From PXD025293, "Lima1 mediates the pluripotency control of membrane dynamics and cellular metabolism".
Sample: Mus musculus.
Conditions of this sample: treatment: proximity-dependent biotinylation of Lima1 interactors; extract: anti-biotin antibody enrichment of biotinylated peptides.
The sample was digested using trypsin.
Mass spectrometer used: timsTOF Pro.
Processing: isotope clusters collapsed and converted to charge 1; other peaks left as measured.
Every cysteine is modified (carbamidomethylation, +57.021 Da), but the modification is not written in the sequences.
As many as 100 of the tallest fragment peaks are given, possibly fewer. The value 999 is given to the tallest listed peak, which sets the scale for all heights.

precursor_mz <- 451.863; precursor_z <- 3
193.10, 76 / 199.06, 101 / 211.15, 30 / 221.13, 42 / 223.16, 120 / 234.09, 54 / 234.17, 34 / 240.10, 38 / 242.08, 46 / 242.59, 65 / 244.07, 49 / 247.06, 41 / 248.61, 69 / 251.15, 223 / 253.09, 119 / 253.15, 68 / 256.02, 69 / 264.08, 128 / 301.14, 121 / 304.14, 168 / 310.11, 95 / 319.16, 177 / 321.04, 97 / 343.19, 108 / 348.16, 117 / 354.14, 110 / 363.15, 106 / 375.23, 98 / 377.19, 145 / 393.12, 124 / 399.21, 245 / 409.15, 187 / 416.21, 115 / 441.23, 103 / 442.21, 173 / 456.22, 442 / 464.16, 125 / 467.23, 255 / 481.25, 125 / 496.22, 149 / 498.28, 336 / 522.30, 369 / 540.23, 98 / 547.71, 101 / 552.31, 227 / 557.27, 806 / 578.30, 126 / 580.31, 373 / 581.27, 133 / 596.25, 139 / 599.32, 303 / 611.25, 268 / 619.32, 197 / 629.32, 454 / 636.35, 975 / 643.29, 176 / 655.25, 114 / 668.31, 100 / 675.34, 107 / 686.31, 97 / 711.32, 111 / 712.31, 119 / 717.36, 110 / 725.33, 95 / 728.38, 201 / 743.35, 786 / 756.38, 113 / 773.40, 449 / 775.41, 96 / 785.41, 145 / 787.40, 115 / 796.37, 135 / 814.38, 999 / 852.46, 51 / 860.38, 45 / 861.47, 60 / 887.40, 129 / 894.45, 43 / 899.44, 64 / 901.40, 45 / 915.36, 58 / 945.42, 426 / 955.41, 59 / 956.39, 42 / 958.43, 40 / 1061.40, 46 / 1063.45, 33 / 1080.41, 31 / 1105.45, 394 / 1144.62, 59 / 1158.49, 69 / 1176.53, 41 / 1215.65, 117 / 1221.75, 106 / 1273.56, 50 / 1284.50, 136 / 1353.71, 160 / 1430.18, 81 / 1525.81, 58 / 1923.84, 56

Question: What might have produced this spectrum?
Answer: FTCMAWTHDGK, confident

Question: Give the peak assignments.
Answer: 319.16 y3 +DGK | 456.22 y4 +H | 557.27 y5 +T | 743.35 y6 +W | 814.38 y7 +A | 945.42 y8 +M | 1105.45 y9 +C | 725.33 y6-H2O | 796.37 y7-H2O | 221.13 a2 | 310.11 int. HDG | 354.14 int. THD | 393.12 int. TCM | 464.16 int. TCMA

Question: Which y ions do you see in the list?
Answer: y3, y4, y5, y6, y7, y8 and y9.